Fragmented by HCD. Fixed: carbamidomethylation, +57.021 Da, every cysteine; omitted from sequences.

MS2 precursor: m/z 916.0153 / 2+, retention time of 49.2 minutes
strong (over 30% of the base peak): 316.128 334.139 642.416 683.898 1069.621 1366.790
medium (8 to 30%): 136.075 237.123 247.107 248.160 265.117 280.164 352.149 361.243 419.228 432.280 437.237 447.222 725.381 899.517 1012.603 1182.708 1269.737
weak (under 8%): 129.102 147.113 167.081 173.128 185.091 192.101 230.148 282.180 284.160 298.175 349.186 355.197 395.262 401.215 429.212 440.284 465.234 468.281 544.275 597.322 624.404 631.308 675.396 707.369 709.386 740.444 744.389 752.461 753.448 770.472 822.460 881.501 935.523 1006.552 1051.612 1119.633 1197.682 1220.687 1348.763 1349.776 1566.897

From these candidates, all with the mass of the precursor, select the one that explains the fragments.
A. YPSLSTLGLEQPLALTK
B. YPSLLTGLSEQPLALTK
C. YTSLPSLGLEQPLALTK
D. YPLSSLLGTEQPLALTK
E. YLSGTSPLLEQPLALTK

C
Match counts for b and y ions: 10 for A, 7 for B, 18 for C, 7 for D and 8 for E.

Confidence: 99%
Peak annotations:
129.102  y1-H2O
136.075  imm(Y)
147.113  y1
167.081  internal PS-H2O
185.091  internal PS
230.148  y2-H2O
237.123  a2
247.107  b2-H2O
248.160  y2
265.117  b2
280.164  internal SLP-H2O
282.180  internal PLA
298.175  internal SLP
334.139  b3-H2O
352.149  b3
355.197  internal PSLG
361.243  y3
395.262  internal PLAL
432.280  y4
437.237  a4
447.222  b4-H2O
465.234  b4
468.281  internal PSLGL
544.275  b5-H2O
597.322  internal PSLGLE
624.404  y6-H2O
631.308  b6-H2O
642.416  y6
683.898  y13(2+)
740.444  y14(2+)
744.389  b7-H2O
752.461  y7-H2O
753.448  y7-NH3
770.472  y7
881.501  y8-H2O
899.517  y8
1012.603  y9
1051.612  y10-H2O
1069.621  y10
1182.708  y11
1269.737  y12
1366.790  y13
1566.897  y15